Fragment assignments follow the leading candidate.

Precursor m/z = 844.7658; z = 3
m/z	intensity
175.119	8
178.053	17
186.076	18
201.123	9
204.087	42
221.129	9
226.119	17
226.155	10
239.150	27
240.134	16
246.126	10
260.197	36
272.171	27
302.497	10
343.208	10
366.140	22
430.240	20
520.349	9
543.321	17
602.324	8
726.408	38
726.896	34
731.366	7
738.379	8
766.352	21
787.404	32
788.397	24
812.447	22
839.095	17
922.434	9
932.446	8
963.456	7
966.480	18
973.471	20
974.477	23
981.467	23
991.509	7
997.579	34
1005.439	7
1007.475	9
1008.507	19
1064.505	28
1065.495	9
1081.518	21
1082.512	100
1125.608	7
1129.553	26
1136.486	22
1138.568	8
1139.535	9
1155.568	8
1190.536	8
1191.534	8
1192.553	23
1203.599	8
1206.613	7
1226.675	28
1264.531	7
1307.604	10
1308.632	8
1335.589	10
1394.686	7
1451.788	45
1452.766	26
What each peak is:
- y1+ +R, 175.12
- y2+ +P, 272.17
- y5+ +ASL, 543.32
- y8+ +DW[Trp->Kynurenin]D, 963.46
- y9+ +T, 1064.51
- y18++, 1082.51
- b13-NH3+, 1451.79
- prec-NH3+++, 839.10
Assignment: AIALDPRDGILFWTDW[Trp->Kynurenin]DASLPR
Match confidence: 40%

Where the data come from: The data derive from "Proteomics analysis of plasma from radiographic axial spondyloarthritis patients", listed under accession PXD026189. Material from Homo sapiens was analysed. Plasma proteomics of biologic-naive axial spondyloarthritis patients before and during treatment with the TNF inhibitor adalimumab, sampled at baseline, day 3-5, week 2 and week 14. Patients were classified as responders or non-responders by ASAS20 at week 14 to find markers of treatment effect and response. Conditions of this sample: material: depleted plasma; treatment: adalimumab; clinical group: axial spondyloarthritis, non-responder. The digesting enzyme was trypsin. The peptides were measured on Q Exactive HF.